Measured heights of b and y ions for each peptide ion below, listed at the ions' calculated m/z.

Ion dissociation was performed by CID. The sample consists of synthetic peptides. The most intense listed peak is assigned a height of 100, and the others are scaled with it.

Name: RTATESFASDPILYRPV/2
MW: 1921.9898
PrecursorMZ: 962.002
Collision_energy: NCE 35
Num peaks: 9
559.283 3 b5
854.936 13 b15(2+)
857.524 100 y7
864.421 1 b8
903.463 2 b16(2+)
1066.480 91 b10
1276.617 2 b12
1277.689 2 y11
1364.721 3 y12

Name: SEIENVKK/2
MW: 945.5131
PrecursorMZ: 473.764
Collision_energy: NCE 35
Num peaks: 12
147.113 4 y1
217.082 38 b2
275.208 6 y2
330.166 2 b3
365.727 2 y6(2+)
400.711 2 b7(2+)
459.209 37 b4
488.319 6 y4
573.251 15 b5
672.320 3 b6
730.446 100 y6
800.415 5 b7

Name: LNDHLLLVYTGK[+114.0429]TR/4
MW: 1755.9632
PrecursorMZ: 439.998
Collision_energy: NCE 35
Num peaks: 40
175.119 3 y1
192.447 1 y4(3+)
228.134 9 b2
259.656 8 y3(2+)
276.167 24 y2
280.484 4 y6(3+)
288.167 14 y4(2+)
297.156 4 b5(2+)
313.507 3 y7(3+)
338.690 27 y5(2+)
343.161 6 b3
351.201 6 y8(3+)
353.698 6 b6(2+)
388.896 10 y9(3+)
410.240 8 b7(2+)
420.222 47 y6(2+)
426.591 46 y10(3+)
459.774 6 b8(2+)
469.756 15 y7(2+)
472.277 5 y11(3+)
480.220 8 b4
494.609 2 b12(3+)
510.619 47 y12(3+)
518.305 12 y3
526.298 29 y8(2+)
528.291 4 b13(3+)
541.306 12 b9(2+)
548.634 100 y13(3+)
575.326 45 y4
582.840 9 y9(2+)
591.830 2 b10(2+)
593.304 11 b5
620.340 2 b11(2+)
639.382 1 y10(2+)
676.374 21 y5
706.388 11 b6
707.912 5 y11(2+)
819.472 8 b7
839.437 8 y6
918.541 7 b8

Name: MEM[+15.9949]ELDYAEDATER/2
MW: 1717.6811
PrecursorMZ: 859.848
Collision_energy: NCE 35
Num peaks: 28
261.090 2 b2
304.162 6 y2
396.180 1 y7(2+)
405.209 15 y3
408.126 6 b3
476.246 13 y4
477.712 2 y8(2+)
537.168 9 b4
591.273 34 y5
650.252 30 b5
656.289 3 y11(2+)
720.316 46 y6
729.806 29 y12(2+)
765.279 26 b6
791.353 75 y7
794.328 7 y13(2+)
928.343 32 b7
954.416 56 y8
999.380 21 b8
1069.443 100 y9
1128.422 22 b9
1182.527 20 y10
1243.449 10 b10
1311.570 14 y11
1314.486 12 b11
1415.534 5 b12
1458.605 5 y12
1544.577 5 b13

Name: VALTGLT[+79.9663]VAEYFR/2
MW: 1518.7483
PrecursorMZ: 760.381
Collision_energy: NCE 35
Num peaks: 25
284.197 2 b3
322.187 10 y2
385.245 7 b4
442.266 3 b5
483.210 2 y7(2+)
485.251 17 y3
539.752 2 y8(2+)
555.350 9 b6
568.263 6 y9(2+)
614.293 28 y4
618.787 22 y10(2+)
675.329 22 y11(2+)
685.330 57 y5
710.847 100 y12(2+)
736.364 6 b7
784.399 9 y6
835.432 4 b8
906.470 4 b9
965.413 9 y7
1035.512 4 b10
1078.497 4 y8
1135.518 13 y9
1198.576 4 b11
1236.566 8 y10
1345.644 3 b12

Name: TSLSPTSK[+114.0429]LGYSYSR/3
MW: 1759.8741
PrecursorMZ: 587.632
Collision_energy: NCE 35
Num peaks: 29
189.087 6 b2
262.151 2 y2
302.171 2 b3
338.158 3 y5(2+)
366.669 1 y6(2+)
389.203 14 b4
423.211 4 y7(2+)
425.214 11 y3
458.740 5 b8(2+)
486.256 1 b5
512.246 22 y4
515.282 13 b9(2+)
543.793 4 b10(2+)
544.280 7 y8(2+)
625.325 4 b11(2+)
638.320 4 y10(2+)
668.841 3 b12(2+)
674.336 3 b7
675.310 19 y5
686.846 60 y11(2+)
730.362 100 y12(2+)
732.331 45 y6
750.372 4 b13(2+)
786.904 82 y13(2+)
830.420 5 y14(2+)
845.415 6 y7
916.473 3 b8
1029.557 1 b9
1086.579 1 b10

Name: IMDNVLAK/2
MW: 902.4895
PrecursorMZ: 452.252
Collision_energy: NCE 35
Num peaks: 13
147.113 1 y1
218.150 6 y2
245.132 16 b2
331.234 3 y3
360.159 2 b3
395.710 8 y7(2+)
430.302 2 y4
544.345 4 y5
573.270 1 b5
659.372 100 y6
686.354 3 b6
757.391 1 b7
790.413 25 y7

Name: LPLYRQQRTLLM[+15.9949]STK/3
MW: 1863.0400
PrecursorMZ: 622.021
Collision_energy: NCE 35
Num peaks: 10
528.309 7 b8(2+)
578.833 29 b9(2+)
595.312 100 y5
691.917 14 b11(2+)
765.435 36 b12(2+)
808.951 14 b13(2+)
809.444 21 y7
827.459 36 y13(2+)
859.475 57 b14(2+)
875.985 7 y14(2+)

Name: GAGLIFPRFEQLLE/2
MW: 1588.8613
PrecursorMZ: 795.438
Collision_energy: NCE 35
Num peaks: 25
261.145 3 y2
299.171 3 b4
374.229 2 y3
412.255 7 b5
480.277 1 b9(2+)
502.287 2 y4
559.324 8 b6
608.827 15 b11(2+)
631.330 1 y5
646.356 1 y10(2+)
656.377 9 b7
665.369 83 b12(2+)
702.898 1 y11(2+)
721.911 100 b13(2+)
731.409 2 y12(2+)
778.398 3 y6
812.478 2 b8
934.499 1 y7
959.546 3 b9
1031.552 28 y8
1088.589 7 b10
1178.620 26 y9
1216.647 9 b11
1291.704 6 y10
1329.731 13 b12

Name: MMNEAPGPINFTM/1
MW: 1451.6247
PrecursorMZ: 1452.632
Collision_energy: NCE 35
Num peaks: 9
722.354 4 y6
779.376 1 y7
876.428 100 y8
941.422 6 b9
947.466 12 y9
1055.465 3 b10
1190.551 4 y11
1202.533 10 b11
1303.581 9 b12

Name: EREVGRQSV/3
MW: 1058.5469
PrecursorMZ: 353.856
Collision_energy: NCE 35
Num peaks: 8
118.086 7 y1
205.118 5 y2
257.635 2 b4(2+)
273.653 12 y5(2+)
333.177 100 y3
428.225 5 b7(2+)
471.741 61 b8(2+)
546.299 10 y5

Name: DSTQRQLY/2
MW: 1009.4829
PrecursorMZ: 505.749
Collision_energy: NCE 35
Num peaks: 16
182.081 43 y1
203.066 2 b2
294.640 1 b5(2+)
295.165 14 y2
358.670 3 b6(2+)
404.719 28 y6(2+)
415.212 100 b7(2+)
423.224 6 y3
432.173 3 b4
448.235 6 y7(2+)
579.325 13 y4
588.274 8 b5
707.383 8 y5
716.332 21 b6
808.431 5 y6
829.416 91 b7